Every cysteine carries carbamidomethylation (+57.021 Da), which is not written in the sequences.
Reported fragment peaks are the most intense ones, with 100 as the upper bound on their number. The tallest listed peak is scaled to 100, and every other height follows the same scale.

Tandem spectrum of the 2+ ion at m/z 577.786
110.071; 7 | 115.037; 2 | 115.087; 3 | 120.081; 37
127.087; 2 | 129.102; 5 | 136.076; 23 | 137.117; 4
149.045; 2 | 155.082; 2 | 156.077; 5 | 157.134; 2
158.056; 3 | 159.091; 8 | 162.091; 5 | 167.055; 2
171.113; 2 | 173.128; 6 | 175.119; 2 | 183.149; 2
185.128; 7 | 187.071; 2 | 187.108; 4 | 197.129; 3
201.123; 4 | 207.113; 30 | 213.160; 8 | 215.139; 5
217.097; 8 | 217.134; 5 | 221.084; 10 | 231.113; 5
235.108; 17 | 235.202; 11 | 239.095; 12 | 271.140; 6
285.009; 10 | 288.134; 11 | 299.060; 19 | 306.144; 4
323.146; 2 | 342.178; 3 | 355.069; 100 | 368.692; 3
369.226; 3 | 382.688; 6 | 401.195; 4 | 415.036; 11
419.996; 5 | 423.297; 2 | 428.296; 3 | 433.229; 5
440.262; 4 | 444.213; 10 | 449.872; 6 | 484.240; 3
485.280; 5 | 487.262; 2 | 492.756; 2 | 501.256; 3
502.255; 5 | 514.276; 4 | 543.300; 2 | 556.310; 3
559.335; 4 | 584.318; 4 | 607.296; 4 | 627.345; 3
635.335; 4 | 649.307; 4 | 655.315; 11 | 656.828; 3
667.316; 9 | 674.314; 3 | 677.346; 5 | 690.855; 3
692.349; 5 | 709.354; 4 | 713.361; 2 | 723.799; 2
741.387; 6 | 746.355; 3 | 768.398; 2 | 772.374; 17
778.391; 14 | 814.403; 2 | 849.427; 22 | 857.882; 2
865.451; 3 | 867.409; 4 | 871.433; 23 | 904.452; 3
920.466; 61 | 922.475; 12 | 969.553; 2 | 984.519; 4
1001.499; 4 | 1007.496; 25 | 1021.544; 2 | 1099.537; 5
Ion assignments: 401.195 y3, 514.276 y4, 677.346 y5, 778.391 y6, 849.427 y7, 920.466 y8, 1007.496 y9, 235.108 b2, 306.144 b3, 137.117 y1-H2O, 217.097 b2-H2O, 288.134 b3-H2O, 867.409 b8-H2O, 207.113 a2, 120.081 Imm-F, 136.076 Imm-Y
Assignment: FSAATYLMDK[Label:13C(6)15N(2)] (99%)
Formula: C46[13C]6H79N9[15N]2O16S
Calculated monoisotopic mass: 1153.5569 Da
Intensity explained: 34%
Bond coverage: 7 of 9
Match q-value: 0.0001
From protein: Rab3 GTPase-activating protein non-catalytic subunit (RAB3GAP2, Q9H2M9)
Taxon: Homo sapiens
Order not shown by the fragments: M8-K10

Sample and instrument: Derived from Homo sapiens. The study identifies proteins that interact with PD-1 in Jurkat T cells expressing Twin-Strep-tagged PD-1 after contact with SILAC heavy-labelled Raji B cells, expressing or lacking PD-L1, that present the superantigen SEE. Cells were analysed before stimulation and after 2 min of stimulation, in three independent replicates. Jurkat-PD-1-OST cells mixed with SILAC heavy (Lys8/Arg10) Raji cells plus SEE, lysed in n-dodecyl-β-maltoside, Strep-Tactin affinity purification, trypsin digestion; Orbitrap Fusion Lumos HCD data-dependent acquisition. Sample conditions: strain: Jurkat T cells with heavy-labelled Raji B cells; material: PD-1-OST affinity-purified complexes from cell lysate; extract: Strep-Tactin affinity purification. Cleaved with trypsin. Spectrometer: Orbitrap Fusion Lumos. Fragment peaks have been charge-reduced to 1+ wherever their charge could be determined.